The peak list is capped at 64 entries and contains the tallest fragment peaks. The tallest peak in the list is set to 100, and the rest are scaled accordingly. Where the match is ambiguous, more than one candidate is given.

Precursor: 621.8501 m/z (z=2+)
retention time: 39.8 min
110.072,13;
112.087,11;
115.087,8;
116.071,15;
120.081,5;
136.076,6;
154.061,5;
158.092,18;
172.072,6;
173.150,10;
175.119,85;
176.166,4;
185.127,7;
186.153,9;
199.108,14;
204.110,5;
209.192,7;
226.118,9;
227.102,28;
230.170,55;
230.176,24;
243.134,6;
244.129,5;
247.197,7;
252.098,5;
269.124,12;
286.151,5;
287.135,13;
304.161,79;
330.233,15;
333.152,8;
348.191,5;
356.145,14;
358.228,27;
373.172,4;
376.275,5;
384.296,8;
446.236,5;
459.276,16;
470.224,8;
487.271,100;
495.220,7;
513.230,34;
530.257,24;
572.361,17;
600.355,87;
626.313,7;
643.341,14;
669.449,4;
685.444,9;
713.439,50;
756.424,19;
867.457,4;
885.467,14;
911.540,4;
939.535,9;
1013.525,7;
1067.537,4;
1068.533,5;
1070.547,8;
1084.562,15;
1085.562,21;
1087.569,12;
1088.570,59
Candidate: (tmt)-QEILPEER, probability 0.99
Modifications: a TMT 6/10/11-plex tag on the N-terminus
Precursor mass error: +3.0 ppm
Matched intensity: 69%
Source protein: Cold shock domain-containing protein E1 (CSDE1, O75534)
Position in protein: 92-99
Neutral mass: 1241.686 Da
Explained peaks:
110.072,13 n/a;
112.087,11 imm(R-NH3);
115.087,8 n/a;
116.071,15 n/a;
120.081,5 n/a;
136.076,6 n/a;
154.061,5 n/a;
158.092,18 y1-NH3;
172.072,6 n/a;
173.150,10 n/a;
175.119,85 y1;
176.166,4 n/a;
185.127,7 n/a;
186.153,9 n/a;
199.108,14 int. PE-CO;
204.110,5 n/a;
209.192,7 n/a;
226.118,9 n/a;
227.102,28 int. PE;
230.170,55 tag ion;
230.176,24 n/a;
243.134,6 int. EI;
244.129,5 n/a;
247.197,7 n/a;
252.098,5 n/a;
269.124,12 n/a;
286.151,5 y2-H2O;
287.135,13 y2-NH3;
304.161,79 y2;
330.233,15 a1;
333.152,8 n/a;
348.191,5 n/a;
356.145,14 int. PEE;
358.228,27 b1;
373.172,4 n/a;
376.275,5 n/a;
384.296,8 n/a;
446.236,5 n/a;
459.276,16 a2;
470.224,8 n/a;
487.271,100 b2;
495.220,7 n/a;
513.230,34 y4-NH3;
530.257,24 y4;
572.361,17 a3;
600.355,87 b3;
626.313,7 y5-NH3;
643.341,14 y5;
669.449,4 n/a;
685.444,9 a4;
713.439,50 b4;
756.424,19 y6;
867.457,4 y7-H2O;
885.467,14 y7;
911.540,4 a6;
939.535,9 b6;
1013.525,7 n/a;
1067.537,4 n/a;
1068.533,5 n/a;
1070.547,8 n/a;
1084.562,15 n/a;
1085.562,21 n/a;
1087.569,12 n/a;
1088.570,59 n/a

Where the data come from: The sample derives from Homo sapiens. Peptides were generated by digestion with trypsin. MS instrument: Q Exactive HF | fragmentation: HCD.